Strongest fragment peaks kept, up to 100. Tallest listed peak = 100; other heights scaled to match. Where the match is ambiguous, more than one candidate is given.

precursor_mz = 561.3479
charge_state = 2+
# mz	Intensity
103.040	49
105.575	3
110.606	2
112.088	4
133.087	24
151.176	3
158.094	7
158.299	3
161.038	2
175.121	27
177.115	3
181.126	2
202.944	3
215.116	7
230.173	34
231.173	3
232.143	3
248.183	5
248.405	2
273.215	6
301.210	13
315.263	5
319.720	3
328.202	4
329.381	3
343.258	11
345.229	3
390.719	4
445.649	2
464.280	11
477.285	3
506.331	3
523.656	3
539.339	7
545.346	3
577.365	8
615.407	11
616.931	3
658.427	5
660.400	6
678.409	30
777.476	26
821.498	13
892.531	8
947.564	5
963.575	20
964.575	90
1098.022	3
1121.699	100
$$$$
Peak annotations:
* 112.088 = R-NH3 immonium
* 158.094 = y1-NH3
* 175.121 = y1
* 215.116 = y2-NH3
* 230.173 = cleaved tag
* 231.173 = cleaved tag isotope
* 232.143 = y2
* 273.215 = a1
* 301.210 = b1
* 328.202 = y3-NH3
* 345.229 = y3
* 464.280 = b2
* 545.346 = y5
* 577.365 = b3
* 658.427 = y6
* 660.400 = b4-H2O
* 678.409 = b4
* 777.476 = b5
* 821.498 = y7
* 1121.699 = parent
ID: [+229.1629]-AYLTVLGR [99%]
Modified residues: a TMT 6/10/11-plex tag on the N-terminus
Calculated monoisotopic mass: 1120.6807 Da
Mass error: +0.5 ppm
Share of listed intensity explained: 52%
Backbone bonds with an ion: 7 of 7
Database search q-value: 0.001
Protein match: MKIAA0756 protein (Nfasc, Q6ZQ54)
Position in protein: 693-700
Organism: Mus musculus

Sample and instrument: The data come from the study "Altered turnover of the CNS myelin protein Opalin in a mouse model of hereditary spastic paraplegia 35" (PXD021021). The origin of the sample is Mus musculus. Conditions of this sample: material: brain myelin; mixed conditions: wild type and FA2H knockout at 6, 13 and 17 months. Proteins were subjected to digestion with trypsin. Which instrument? LTQ Orbitrap Velos. Fragment m/z values are singly charged equivalents where a charge could be assigned, and as recorded otherwise.